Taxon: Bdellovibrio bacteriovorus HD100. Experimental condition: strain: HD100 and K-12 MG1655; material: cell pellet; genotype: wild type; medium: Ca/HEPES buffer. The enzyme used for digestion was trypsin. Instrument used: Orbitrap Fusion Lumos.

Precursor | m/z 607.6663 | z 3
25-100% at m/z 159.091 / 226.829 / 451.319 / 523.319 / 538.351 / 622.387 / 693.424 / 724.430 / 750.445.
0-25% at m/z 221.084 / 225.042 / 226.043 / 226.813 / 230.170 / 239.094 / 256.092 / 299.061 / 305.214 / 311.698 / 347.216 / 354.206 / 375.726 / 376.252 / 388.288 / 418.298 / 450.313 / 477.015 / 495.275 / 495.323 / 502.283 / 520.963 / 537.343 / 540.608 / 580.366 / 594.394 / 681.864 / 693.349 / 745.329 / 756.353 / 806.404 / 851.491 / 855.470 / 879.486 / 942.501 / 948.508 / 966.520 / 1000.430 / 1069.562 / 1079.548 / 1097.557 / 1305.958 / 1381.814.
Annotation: {"y1 +K[+304.2071]": 451.319, "y2 +S": 538.351, "y3 +W": 724.430, "y4 +M": 855.470, "y5 +S": 942.501, "b1 +[+304.2071]-A": 376.252, "b2 +F": 523.319, "b3 +V": 622.387, "b4 +A": 693.424, "b5 +G": 750.445, "b6 +E": 879.486, "b7 +S": 966.520, "b8 +M": 1097.557, "y3-17^2+": 354.206, "b7-18": 948.508, "b8-18": 1079.548, "a2": 495.323, "a3": 594.394, "a6": 851.491, "a8": 1069.562, "immonium W": 159.091, "tag ion": 305.214}
Best hit: [+304.2071]-AFVAGESMWSK[+304.2071], very high
Modified residues: a TMTpro tag on the N-terminus and a TMTpro tag on K11 | Formula: C71[13C]14H131N15[15N]4O22S | Backbone bonds with an ion: 10 of 10 | From protein: histidine kinase (Bd0584, Q6MQ95) | Location: 46-56 | Measured neutral mass: 1819.977 Da | Stretches of unproven order: none